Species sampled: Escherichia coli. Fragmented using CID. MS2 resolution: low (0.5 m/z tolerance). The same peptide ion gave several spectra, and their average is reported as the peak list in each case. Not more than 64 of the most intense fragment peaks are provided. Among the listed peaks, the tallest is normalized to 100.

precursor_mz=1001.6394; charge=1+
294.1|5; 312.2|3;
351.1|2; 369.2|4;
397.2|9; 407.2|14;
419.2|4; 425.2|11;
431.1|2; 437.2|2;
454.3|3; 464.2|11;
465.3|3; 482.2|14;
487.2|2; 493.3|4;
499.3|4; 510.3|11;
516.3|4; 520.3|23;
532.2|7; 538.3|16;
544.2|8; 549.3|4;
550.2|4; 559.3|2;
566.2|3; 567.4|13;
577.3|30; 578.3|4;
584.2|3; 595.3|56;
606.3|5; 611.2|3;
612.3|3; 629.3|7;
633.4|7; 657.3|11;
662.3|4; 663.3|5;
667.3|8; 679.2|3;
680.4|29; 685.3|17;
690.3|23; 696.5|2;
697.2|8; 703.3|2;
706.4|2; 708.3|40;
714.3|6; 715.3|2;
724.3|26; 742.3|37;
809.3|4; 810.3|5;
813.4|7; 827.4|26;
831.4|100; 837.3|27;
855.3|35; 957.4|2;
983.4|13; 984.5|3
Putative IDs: {"GIPTLLLFK": "99%"}
Calculated mass: 1000.6321 Da
Backbone bonds with an ion: 5 of 8
From protein: Thioredoxin 1 (trxA, P0AA25)
Order taken from the database: G1-I2, P3-L5
Peak labels:
* 407.2 = y3+ +LFK
* 520.3 = y4+ +L
* 831.4 = y7+ +PTL
* 482.2 = b5+
* 595.3 = b6+ +L
* 708.3 = b7+ +L
* 855.3 = b8+ +F
* 464.2 = b5-H2O+
* 577.3 = b6-H2O+
* 690.3 = b7-H2O+
* 837.3 = b8-H2O+
* 567.4 = a6+
* 680.4 = a7+
* 827.4 = a8+
* 465.3 = b5-H2O+ 13C
* 578.3 = b6-H2O+ 13C